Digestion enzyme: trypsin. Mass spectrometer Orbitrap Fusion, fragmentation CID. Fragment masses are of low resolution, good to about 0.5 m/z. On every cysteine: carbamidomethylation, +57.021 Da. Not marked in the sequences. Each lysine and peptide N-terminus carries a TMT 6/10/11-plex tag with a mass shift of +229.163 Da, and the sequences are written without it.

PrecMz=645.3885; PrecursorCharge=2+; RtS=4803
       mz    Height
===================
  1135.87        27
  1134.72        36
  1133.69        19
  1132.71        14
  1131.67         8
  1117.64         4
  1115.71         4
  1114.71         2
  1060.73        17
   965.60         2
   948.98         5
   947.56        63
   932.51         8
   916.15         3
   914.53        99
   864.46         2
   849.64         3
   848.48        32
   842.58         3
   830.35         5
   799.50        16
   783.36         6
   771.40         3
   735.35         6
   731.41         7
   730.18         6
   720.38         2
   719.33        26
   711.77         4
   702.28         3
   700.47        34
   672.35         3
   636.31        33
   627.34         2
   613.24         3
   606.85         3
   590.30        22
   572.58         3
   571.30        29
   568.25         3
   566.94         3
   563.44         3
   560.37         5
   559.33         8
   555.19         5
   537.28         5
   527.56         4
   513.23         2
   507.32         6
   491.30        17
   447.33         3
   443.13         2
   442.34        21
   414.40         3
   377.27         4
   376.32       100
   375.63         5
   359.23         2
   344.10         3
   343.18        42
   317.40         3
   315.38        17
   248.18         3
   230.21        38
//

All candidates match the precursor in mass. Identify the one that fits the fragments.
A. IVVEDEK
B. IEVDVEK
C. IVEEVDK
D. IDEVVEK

Choice C, IVEEVDK. A count of matched b and y ions gives 7 for A, 6 for B, 12 for C and 4 for D.

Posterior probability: 0.99
Annotation: 376.32 (y1), 914.53 (b6), 947.56 (y6), 343.18 (b1), 700.47 (b4), 636.31 (parent-H2O 2+), 848.48 (y5), 571.30 (b3), 719.33 (y4), 590.30 (y3), 442.34 (b2), 491.30 (y2), 315.38 (a1), 799.50 (b5), 377.27 (y1 isotope), 414.40 (a2), 849.64 (y5 isotope), 359.23 (y1-NH3), 720.38 (y4 isotope)